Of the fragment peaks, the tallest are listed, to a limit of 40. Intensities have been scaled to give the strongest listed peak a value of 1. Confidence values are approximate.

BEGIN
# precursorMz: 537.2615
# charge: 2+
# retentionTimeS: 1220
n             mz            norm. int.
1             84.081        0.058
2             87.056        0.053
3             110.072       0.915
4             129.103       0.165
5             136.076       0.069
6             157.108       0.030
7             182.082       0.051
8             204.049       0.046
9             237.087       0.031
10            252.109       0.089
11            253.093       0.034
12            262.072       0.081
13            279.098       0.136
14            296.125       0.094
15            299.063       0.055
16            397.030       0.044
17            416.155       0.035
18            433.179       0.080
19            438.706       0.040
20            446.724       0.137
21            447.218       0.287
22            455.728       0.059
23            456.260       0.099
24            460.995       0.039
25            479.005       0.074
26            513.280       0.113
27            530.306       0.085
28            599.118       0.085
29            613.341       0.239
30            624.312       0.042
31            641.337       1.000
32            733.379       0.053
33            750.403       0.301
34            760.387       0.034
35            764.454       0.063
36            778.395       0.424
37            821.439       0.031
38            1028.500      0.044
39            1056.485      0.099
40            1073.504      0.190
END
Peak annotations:
  182.082 y1 +Y
  296.125 y2 +N
  433.179 y3 +H
  456.260 b4
  513.280 b5 +G
  641.337 b6 +Q
  778.395 b7 +H
  446.724 b8²⁺ +N
  279.098 y2-NH3
  416.155 y3-NH3
  624.312 b6-NH3
  760.387 b7-H2O
  613.341 a6
  750.403 a7
  252.109 internal HN
  87.056 imm N
  110.072 imm H
  136.076 imm Y
Call: RAVEGQHNY (0.99)
Chemical formula: C45H68N16O15; Calculated mass: 1072.5050 Da; Matched intensity: 70%; Order not fixed by the main ion series: R1-E4

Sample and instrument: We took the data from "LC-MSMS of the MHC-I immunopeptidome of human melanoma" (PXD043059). Species: Homo sapiens. Conditions of this sample: extract: MHC class I immunoprecipitated peptides. Enzyme field: none; sample not digested. MS/MS acquired on orbitrap.